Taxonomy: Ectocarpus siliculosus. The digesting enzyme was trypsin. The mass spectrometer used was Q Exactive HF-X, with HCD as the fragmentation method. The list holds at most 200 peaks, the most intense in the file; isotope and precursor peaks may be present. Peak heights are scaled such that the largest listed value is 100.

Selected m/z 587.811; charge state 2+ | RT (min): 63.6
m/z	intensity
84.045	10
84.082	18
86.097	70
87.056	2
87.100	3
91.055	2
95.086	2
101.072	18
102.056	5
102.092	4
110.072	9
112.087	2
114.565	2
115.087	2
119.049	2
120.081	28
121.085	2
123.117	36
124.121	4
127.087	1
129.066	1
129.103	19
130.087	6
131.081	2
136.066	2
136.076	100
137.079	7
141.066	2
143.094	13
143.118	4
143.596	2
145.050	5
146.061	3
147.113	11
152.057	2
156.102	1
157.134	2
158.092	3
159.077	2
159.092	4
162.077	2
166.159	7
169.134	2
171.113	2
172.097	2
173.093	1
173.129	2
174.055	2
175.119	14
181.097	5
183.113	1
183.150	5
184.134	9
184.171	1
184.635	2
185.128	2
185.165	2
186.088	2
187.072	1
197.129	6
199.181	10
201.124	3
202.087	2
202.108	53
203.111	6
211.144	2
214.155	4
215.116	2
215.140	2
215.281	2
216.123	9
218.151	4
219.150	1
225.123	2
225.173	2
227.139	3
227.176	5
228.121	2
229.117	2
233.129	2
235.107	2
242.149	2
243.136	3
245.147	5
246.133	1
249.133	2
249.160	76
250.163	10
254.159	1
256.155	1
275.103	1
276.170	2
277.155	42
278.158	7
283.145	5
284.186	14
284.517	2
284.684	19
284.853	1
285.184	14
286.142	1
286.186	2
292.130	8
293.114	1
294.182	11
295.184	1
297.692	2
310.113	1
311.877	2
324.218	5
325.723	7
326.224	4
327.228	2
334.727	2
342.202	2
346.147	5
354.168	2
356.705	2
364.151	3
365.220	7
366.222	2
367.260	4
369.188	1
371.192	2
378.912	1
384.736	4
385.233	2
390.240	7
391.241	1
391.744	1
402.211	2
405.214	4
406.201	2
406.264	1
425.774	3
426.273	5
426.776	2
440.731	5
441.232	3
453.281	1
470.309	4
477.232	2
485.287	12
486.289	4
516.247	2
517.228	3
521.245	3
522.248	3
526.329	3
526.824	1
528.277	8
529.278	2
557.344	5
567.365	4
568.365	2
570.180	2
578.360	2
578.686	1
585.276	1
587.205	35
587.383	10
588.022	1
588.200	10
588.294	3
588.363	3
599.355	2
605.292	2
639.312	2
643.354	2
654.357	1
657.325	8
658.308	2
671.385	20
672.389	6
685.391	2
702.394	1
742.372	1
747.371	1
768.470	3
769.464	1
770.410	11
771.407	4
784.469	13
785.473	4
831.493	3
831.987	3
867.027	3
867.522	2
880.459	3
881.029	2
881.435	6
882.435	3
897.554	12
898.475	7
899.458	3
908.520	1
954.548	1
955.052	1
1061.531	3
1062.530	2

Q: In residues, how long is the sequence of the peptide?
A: The peptide is 9 residues long.

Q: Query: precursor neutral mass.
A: 1173.607 Da, calculated as (m/z − 1.00728) × 2.

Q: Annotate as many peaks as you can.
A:
| m/z | ion |
|---|---|
| 147.113 | y1 +K |
| 294.182 | y2 +F |
| 365.220 | y3 +A |
| 528.277 | y4 +Y |
| 657.325 | y5 +E |
| 770.410 | y6 +I |
| 898.475 | y7 +Q |
| 1061.531 | y8 +Y |
| 277.155 | b2 +LY |
| 405.214 | b3 +Q |
| 881.435 | b7 |
| 129.103 | y1-H2O |
| 130.087 | y1-NH3 |
| 276.170 | y2-H2O |
| 639.312 | y5-H2O |
| 880.459 | y7-H2O |
| 440.731 | y7-H2O++ |
| 249.160 | a2 |
| 214.155 | int. QI-CO |
| 215.140 | int. IE-CO |
| 225.123 | int. IE-H2O |
| 235.107 | int. YA |
| 242.149 | int. QI |
| 243.136 | int. IE |
| 275.103 | int. EY-H2O |
| 292.130 | int. YQ |
| 293.114 | int. EY |
| 364.151 | int. EYA |
| 371.192 | int. QIE |
| 406.201 | int. IEY |
| 477.232 | int. IEYA |
| 84.045 | immonium E-H2O |
| 84.082 | immonium K-NH3 |
| 86.097 | immonium L/I |
| 101.072 | immonium Q |
| 102.056 | immonium E |
| 120.081 | immonium F |
| 136.076 | immonium Y |
| 87.100 | immonium L/I isotope |
| 121.085 | immonium F isotope |
| 137.079 | immonium Y isotope |
| 250.163 | a2 isotope |
| 278.158 | b2 isotope |
| 295.184 | y2 isotope |
| 366.222 | y3 isotope |
| 441.232 | y7-H2O++ isotope |
| 529.278 | y4 isotope |
| 771.407 | y6 isotope |
| 882.435 | b7 isotope |
| 1062.530 | y8 isotope |

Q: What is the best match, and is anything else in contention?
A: LYQIEYAFK
ID confidence: very strong
Likely co-fragmented peptide: LYLINSPVVR, 2+, precursor 587.35. Ions: y1 175.119, b3 390.240, y4 470.309, y5 557.344, y6 671.385, y7 784.469, y8 897.554